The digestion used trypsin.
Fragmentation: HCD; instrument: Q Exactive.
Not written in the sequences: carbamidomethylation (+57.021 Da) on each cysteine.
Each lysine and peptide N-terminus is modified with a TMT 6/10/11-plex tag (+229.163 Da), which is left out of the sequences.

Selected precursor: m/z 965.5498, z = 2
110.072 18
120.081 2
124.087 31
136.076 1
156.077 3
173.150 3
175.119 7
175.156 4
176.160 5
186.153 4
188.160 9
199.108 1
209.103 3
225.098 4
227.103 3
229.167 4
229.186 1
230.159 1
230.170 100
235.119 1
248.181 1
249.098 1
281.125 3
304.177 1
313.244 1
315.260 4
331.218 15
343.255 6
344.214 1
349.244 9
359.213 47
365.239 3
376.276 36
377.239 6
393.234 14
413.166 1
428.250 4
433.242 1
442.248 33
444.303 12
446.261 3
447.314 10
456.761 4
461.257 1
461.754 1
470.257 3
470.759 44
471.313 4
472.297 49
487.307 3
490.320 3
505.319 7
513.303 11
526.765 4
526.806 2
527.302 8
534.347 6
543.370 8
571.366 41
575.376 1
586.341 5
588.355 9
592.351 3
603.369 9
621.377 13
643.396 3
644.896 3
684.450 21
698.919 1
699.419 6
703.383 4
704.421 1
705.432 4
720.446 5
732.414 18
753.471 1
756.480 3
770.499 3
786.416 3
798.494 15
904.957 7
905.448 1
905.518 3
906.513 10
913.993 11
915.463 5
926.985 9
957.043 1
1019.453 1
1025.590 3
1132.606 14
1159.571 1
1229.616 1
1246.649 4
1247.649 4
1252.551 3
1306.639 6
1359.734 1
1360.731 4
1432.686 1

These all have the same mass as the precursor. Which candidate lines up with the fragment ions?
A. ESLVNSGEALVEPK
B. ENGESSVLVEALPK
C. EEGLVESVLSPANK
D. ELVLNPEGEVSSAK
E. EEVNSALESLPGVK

Candidate D: ELVLNPEGEVSSAK.

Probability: 0.99
Peak labels: 230.17: intact tag, 331.22: a1, 359.21: b1, 376.28: y1, 413.17: int. PEGE, 444.30: a2, 447.31: y2, 472.30: b2, 534.35: y3, 543.37: a3, 571.37: b3, 603.37: y4-H2O, 621.38: y4, 684.45: b4, 720.45: y5, 770.50: a5, 798.49: b5, 906.51: y7, 957.04: prec-NH3^2+, 1132.61: y9, 1229.62: y10-NH3, 1246.65: y10, 1247.65: y10 M+1, 1359.73: y11